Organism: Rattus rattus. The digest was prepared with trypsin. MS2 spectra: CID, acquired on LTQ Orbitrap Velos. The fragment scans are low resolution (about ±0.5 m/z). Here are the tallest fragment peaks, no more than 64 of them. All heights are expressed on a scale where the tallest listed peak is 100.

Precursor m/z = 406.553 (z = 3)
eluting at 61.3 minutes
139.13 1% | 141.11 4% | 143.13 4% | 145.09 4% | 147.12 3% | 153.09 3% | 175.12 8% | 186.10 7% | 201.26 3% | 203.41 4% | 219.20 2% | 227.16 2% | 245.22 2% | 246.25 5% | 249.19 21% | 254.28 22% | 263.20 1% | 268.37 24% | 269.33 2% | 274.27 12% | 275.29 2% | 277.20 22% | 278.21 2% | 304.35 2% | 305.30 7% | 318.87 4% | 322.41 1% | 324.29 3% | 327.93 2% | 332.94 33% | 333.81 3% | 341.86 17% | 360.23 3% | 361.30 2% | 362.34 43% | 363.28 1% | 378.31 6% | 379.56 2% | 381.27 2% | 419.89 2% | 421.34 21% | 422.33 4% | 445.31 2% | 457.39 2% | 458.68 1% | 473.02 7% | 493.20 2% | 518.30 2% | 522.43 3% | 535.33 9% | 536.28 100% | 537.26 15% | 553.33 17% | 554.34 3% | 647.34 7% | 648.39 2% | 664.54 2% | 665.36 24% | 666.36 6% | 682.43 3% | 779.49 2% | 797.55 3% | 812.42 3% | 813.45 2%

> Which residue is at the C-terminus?
R = arginine.

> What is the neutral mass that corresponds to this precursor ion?
Result 1216.637 Da; calc: (m/z − 1.00728) × 3.

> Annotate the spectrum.
| m/z | ion |
|---|---|
| 175.12 | y1 |
| 274.27 | y2 |
| 421.34 | y3 |
| 536.28 | y4 |
| 665.36 | y5 |
| 332.94 | y5 2+ |
| 812.42 | y6 |
| 553.33 | b2 |
| 277.20 | b2 2+ |
| 682.43 | b3 |
| 341.86 | b3 2+ |
| 797.55 | b4 |
| 522.43 | b6 2+ |
| 647.34 | y5-H2O |
| 535.33 | b2-H2O |
| 378.31 | a1 |
| 268.37 | y4 2+ or b2-H2O 2+ |
| 422.33 | y3 iso1 |
| 537.26 | y4 iso1 |
| 554.34 | b2 iso1 |
| 648.39 | y5-H2O iso1 |
| 666.36 | y5 iso1 |
| 813.45 | y6 iso1 |

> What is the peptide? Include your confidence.
[iTRAQ8plex]-TFEDFVR (confidence 99%)